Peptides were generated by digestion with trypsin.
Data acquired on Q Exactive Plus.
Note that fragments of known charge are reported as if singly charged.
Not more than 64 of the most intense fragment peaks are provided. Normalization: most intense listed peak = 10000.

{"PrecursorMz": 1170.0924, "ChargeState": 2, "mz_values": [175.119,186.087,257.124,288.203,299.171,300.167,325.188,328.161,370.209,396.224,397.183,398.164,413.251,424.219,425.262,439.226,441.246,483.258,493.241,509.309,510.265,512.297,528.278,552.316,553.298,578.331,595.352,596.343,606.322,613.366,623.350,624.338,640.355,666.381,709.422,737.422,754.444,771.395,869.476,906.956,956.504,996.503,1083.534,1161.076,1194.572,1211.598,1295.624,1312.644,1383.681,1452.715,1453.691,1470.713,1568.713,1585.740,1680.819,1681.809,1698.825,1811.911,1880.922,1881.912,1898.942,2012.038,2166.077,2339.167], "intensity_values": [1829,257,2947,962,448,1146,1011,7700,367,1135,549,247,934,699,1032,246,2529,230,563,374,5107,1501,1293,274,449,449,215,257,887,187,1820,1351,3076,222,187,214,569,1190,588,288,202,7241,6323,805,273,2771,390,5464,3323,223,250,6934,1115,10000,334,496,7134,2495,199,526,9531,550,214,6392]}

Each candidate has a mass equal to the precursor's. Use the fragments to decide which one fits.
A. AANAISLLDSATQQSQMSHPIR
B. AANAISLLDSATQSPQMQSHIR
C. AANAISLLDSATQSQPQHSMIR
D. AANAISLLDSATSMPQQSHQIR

Candidate B: AANAISLLDSATQSPQMQSHIR. Per candidate, the matched b and y ions number 19 for A, 24 for B, 21 for C and 19 for D.

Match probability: 0.99
Fragment matches: 175.119 y1, 186.087 internal AN, 257.124 b3, 288.203 y2, 299.171 internal NAI, 300.167 a4, 328.161 b4, 370.209 internal ANAI, 413.251 a5, 424.219 b5-NH3, 425.262 y3, 441.246 b5, 510.265 b6-H2O, 512.297 y4, 528.278 b6, 623.350 b7-H2O, 624.338 b7-NH3, 640.355 y5, 737.422 b8-NH3, 754.444 b8, 771.395 y6, 869.476 b9, 956.504 b10, 996.503 y8, 1083.534 y9, 1161.076 precursor-H2O++, 1194.572 y10-NH3, 1211.598 y10, 1295.624 y11-NH3, 1312.644 y11, 1383.681 y12, 1452.715 y13-H2O, 1453.691 y13-NH3, 1470.713 y13, 1568.713 y14-NH3, 1585.740 y14, 1680.819 y15-H2O, 1681.809 b17-H2O, 1698.825 y15, 1811.911 y16, 1880.922 y17-H2O, 1881.912 y17-NH3, 1898.942 y17, 2012.038 y18, 2339.167 precursor